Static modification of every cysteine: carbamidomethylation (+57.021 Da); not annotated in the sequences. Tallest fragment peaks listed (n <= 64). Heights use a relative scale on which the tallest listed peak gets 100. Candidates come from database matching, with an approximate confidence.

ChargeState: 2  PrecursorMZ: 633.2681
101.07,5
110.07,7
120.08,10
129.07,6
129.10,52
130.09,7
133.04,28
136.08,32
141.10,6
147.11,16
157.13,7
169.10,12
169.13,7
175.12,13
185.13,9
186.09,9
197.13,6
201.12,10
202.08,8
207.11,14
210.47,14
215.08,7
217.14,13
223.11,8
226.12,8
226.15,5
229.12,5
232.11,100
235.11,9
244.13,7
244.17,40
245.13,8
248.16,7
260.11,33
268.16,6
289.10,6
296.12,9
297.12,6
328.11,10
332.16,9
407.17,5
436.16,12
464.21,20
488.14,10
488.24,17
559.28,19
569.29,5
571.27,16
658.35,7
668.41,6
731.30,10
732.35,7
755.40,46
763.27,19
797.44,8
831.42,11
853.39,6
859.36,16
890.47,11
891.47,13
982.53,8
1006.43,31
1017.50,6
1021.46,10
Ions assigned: 147.11 y1 | 244.17 y2 | 571.27 y5 | 731.30 y6 | 859.36 y8 | 1006.43 y9 | 260.11 b2 | 407.17 b3 | 129.10 y1-H2O | 130.09 y1-NH3 | 226.15 y2-H2O | 133.04 a1 | 232.11 a2 | 289.10 internal GAC | 328.11 internal PDD | 436.16 internal FGAC | 488.14 internal CPDD | 120.08 Imm-F
Proposed peptides:
1) CVFGACPDDPK [firm]
Modifications: only the fixed ones
Chemical formula: C53H80N14O18S2
Matched intensity: 46%
Backbone bonds with an ion: 6 of 10
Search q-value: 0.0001
Source protein: Neurogenic locus notch homolog protein 1-like (LOC116300379, A0A6P8IF13)
Location: 151-161
Measured neutral mass: 1264.522 Da

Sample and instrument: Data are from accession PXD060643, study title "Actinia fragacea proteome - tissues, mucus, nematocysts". The sample originates from Actinia fragacea. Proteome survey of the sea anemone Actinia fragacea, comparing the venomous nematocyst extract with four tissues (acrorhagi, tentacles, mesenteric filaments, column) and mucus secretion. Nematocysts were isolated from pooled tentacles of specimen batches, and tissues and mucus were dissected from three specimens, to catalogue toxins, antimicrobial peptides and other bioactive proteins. Recorded for this sample: material: nematocysts; extract: SDT buffer protein extract, trypsin digest. Protease: trypsin. The peptides were measured on Q Exactive HF.